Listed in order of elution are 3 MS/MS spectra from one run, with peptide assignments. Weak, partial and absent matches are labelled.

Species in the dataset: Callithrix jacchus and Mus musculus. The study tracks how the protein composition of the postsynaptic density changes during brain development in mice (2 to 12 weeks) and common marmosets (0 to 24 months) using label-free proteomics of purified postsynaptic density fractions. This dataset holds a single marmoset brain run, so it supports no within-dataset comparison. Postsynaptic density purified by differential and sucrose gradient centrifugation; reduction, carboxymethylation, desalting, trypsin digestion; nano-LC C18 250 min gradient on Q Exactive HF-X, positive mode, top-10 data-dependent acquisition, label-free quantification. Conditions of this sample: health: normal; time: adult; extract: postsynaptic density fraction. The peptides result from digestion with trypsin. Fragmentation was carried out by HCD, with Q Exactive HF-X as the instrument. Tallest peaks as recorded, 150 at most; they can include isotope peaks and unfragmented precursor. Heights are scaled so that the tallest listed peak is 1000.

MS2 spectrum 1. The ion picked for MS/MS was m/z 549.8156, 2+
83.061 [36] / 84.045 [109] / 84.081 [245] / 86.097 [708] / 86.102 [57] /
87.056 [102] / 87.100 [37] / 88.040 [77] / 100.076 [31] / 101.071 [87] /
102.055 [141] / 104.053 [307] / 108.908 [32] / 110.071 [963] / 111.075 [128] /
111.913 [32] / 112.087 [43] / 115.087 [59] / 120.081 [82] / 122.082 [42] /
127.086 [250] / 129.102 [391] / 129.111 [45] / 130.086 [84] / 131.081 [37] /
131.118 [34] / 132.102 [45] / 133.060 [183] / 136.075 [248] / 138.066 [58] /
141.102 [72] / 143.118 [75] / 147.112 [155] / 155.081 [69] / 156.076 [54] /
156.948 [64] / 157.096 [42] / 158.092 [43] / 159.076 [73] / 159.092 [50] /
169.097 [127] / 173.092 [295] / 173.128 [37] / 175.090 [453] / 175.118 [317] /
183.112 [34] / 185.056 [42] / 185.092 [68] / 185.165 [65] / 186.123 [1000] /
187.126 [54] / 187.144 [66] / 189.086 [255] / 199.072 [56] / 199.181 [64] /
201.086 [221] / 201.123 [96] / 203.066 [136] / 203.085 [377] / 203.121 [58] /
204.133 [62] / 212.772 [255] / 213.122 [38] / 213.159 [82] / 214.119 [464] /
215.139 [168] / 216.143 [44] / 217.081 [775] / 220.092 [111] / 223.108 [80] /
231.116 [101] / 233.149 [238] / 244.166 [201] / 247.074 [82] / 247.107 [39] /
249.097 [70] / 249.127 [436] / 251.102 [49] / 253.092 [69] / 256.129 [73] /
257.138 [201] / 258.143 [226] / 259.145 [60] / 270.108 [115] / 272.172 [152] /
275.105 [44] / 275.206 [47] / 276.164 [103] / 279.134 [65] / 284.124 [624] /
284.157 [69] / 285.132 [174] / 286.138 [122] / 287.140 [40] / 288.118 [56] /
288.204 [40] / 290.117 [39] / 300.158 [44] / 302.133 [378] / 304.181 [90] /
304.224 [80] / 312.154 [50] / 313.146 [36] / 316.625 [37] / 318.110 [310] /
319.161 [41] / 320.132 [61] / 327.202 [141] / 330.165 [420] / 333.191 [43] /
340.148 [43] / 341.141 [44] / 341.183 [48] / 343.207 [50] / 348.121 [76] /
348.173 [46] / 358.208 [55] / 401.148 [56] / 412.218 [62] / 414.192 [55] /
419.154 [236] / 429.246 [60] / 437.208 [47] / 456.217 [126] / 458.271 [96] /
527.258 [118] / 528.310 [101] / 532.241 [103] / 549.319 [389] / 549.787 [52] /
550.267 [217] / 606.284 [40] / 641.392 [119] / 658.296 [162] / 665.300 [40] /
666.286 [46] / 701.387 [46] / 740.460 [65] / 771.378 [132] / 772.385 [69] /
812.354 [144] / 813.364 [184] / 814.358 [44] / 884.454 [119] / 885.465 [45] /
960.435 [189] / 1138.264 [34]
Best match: AESAVIVANPK
P(correct): 0.90
Competing matches: none in contention
Peaks accounted for: 147.11 -> y1+, 244.17 -> y2+, 358.21 -> y3+, 429.25 -> y4+, 528.31 -> y5+, 641.39 -> y6+, 740.46 -> y7+, 201.09 -> b2+, 288.12 -> b3+, 129.10 -> y1-H2O+, 130.09 -> y1-NH3+, 341.18 -> y3-NH3+, 412.22 -> y4-NH3+, 270.11 -> b3-H2O+, 341.14 -> b4-H2O+, 173.09 -> a2+, 84.05 -> imm. E-H2O, 84.08 -> imm. K-NH3, 86.10 -> imm. L/I, 87.06 -> imm. N, 102.06 -> imm. E, 87.10 -> imm. L/I 13C
Another precursor seems to contribute: NVILMAHDGK [z=2] - 204.13 -> y2+, 214.12 -> b2+, 319.16 -> y3+, 327.20 -> b3+, 456.22 -> y4+, 527.26 -> y5+, 658.30 -> y6+, 771.38 -> y7+

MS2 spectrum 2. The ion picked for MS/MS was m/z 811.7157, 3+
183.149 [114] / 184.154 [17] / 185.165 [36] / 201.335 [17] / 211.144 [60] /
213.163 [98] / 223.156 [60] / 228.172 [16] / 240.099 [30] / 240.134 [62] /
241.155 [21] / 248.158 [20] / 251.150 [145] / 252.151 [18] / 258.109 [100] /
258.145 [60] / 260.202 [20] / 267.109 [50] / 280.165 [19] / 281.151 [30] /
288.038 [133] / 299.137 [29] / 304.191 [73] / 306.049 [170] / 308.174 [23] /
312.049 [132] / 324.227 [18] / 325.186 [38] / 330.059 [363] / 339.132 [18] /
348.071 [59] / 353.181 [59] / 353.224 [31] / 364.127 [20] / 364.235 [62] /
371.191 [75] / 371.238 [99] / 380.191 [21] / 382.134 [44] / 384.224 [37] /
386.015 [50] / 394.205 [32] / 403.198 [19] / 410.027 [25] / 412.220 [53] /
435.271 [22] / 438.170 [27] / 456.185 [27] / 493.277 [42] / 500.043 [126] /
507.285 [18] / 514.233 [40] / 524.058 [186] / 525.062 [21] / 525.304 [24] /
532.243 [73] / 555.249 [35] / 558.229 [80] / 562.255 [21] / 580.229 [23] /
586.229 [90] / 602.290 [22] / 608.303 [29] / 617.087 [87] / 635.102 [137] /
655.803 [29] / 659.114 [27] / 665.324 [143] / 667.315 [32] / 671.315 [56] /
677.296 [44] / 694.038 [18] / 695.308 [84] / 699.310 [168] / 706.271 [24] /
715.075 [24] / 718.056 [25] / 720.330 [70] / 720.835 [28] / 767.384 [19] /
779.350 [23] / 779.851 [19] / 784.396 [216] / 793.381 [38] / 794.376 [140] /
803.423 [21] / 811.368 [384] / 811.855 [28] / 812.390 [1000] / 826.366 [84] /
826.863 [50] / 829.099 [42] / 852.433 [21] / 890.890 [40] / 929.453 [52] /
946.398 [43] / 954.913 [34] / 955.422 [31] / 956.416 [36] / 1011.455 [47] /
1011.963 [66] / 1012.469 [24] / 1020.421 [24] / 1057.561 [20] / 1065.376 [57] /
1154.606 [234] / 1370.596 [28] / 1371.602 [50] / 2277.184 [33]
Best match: GGSPIIQEPDEPSEHREESSPR
P(correct): 0.90
Competing matches: none in contention
Peaks accounted for: 655.80 -> y11++, 720.33 -> y12++, 826.37 -> y14++, 890.89 -> y15++, 954.91 -> y16++, 1011.46 -> y17++, 299.14 -> b4+, 412.22 -> b5+, 525.30 -> b6+, 555.25 -> y9-NH3++, 946.40 -> y16-NH3++, 394.21 -> b5-H2O+, 507.29 -> b6-H2O+, 384.22 -> a5+, 720.84 -> y12++ 13C, 826.86 -> y14++ 13C, 955.42 -> y16++ 13C, 1011.96 -> y17++ 13C, 1012.47 -> y17++ 13C2

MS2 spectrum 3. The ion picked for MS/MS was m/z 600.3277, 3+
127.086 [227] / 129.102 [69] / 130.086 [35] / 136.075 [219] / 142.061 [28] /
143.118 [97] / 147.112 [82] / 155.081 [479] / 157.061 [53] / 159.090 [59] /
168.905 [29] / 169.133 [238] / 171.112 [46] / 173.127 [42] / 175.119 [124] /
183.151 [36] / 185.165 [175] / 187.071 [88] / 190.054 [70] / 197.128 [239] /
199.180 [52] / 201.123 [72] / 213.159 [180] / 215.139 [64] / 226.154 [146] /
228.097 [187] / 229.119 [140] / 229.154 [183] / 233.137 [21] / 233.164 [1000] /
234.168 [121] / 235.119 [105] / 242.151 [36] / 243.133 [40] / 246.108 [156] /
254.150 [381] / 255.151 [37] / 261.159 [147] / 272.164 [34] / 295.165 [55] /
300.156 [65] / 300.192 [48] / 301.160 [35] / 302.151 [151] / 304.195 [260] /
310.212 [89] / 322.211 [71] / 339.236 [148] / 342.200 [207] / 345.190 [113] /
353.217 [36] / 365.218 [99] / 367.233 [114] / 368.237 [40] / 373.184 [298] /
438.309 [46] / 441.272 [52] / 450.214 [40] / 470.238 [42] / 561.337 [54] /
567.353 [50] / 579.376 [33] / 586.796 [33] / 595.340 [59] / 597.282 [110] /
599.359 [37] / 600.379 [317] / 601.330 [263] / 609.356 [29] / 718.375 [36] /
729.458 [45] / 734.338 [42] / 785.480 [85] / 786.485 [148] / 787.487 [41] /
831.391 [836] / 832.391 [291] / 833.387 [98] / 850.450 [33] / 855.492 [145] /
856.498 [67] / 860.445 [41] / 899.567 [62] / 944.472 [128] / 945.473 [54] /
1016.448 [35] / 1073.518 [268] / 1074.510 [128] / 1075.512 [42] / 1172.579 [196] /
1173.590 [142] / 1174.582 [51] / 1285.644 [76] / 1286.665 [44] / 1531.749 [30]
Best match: FIGPVIVEIPHFGSMR
P(correct): 0.50
Competing matches: FLGPVIVEIPHFGSMR (prob. 0.50)
Peaks accounted for for the leading candidate: 175.12 -> y1+, 450.21 -> y4+, 597.28 -> y5+, 734.34 -> y6+, 831.39 -> y7+, 944.47 -> y8+, 1073.52 -> y9+, 1172.58 -> y10+, 586.80 -> y10++, 261.16 -> b2+, 855.49 -> b8+, 233.16 -> a2+, 254.15 -> int GPV, 310.21 -> int PVI, 342.20 -> int IVE, 367.23 -> int IGPV, 441.27 -> int VIVE, 234.17 -> a2+ 13C, 255.15 -> int GPV 13C, 368.24 -> int IGPV 13C, 832.39 -> y7+ 13C, 856.50 -> b8+ 13C, 945.47 -> y8+ 13C, 1173.59 -> y10+ 13C